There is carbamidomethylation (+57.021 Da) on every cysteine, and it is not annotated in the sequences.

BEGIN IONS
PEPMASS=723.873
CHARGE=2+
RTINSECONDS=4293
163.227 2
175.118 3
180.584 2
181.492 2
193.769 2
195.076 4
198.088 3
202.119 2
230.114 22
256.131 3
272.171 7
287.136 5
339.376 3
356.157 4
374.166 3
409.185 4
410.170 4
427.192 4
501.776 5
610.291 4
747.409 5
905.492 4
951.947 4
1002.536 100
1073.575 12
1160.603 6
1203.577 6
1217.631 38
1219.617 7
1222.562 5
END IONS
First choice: TQGSAPGTFTAGVPR
Estimated confidence: 99%
Modified residues: none
Molecular formula: C62H99N19O21
Calculated mass: 1445.7263 Da
Matched intensity: 81%
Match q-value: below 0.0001
Protein match: Type II secretion system protein GspD (B9G79_10885, A0A1Z3N9B1)
Position in protein: 292-306
Peaks accounted for:
y1 175.118
a2 202.119
b2 230.114
int SAP 256.131
y2 272.171
b3 287.136
b4-H2O 356.157
b4 374.166
b5-H2O 427.192
y10++ 501.776
y7 747.409
y9 905.492
y10 1002.536
y11 1073.575
y12 1160.603
y13 1217.631

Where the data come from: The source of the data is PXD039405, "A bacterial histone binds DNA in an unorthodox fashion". Experimental condition: organism: Bdellovibrio bacteriovorus; material: cells; extract: whole cell extract; method: Q Exactive, HCD, 120 min gradient. Protease: trypsin. The fragments were produced by HCD.